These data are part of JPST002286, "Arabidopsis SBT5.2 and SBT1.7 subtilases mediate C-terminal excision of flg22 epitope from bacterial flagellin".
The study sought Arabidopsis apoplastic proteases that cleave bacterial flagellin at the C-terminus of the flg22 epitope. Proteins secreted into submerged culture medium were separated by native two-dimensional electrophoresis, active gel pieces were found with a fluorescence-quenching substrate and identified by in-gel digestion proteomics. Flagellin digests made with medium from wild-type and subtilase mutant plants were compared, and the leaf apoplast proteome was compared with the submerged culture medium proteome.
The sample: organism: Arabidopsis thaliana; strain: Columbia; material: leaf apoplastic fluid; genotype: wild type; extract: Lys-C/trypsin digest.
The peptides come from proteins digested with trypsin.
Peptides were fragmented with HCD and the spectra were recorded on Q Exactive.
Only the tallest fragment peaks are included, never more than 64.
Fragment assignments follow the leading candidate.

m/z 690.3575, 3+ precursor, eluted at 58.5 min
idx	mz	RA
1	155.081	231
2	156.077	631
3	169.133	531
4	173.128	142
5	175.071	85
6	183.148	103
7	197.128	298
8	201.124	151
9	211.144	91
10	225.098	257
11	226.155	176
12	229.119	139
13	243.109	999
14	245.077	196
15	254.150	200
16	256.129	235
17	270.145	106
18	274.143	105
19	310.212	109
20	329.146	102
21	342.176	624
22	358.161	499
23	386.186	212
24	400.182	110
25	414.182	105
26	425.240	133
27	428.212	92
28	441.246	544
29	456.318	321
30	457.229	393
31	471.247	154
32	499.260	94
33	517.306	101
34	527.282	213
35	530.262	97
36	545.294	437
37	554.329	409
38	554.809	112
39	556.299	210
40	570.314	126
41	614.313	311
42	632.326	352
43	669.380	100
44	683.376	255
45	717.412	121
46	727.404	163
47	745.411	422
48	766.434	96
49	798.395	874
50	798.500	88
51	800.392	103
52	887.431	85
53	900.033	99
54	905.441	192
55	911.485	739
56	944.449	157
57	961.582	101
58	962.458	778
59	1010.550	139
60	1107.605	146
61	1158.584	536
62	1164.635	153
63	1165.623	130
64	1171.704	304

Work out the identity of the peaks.
156.08  y1 +H
243.11  y2 +S
342.18  y3 +V
441.25  y4 +V
554.33  y5 +I
683.38  y6 +E
798.40  y7 +D
911.49  y8 +I
1010.55  y9 +V
1107.61  y10 +P
1164.64  y11 +G
545.29  b5
632.33  b6 +S
745.41  b7 +L
905.44  b8 +C(+57.02)
962.46  b9 +G
530.26  b10++ +P
1158.58  b11 +V
225.10  y2-H2O
428.21  b4-H2O
527.28  b5-H2O
614.31  b6-H2O
727.40  b7-H2O
887.43  b8-H2O
944.45  b9-H2O
717.41  a7
155.08  internal-GP
169.13  internal-PV-CO
173.13  internal-TV-CO
197.13  internal-PV
201.12  internal-TV
229.12  internal-ID
245.08  internal-DE
254.15  internal-GPV
310.21  internal-PVI
358.16  internal-IDE
414.18  internal-C(+57.02)GPV
425.24  internal-PVID
457.23  internal-VIDE
471.25  internal-IDEI

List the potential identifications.
KTDTVSLC(+57.02)GPVIDEIVVSH
Certainty: 99%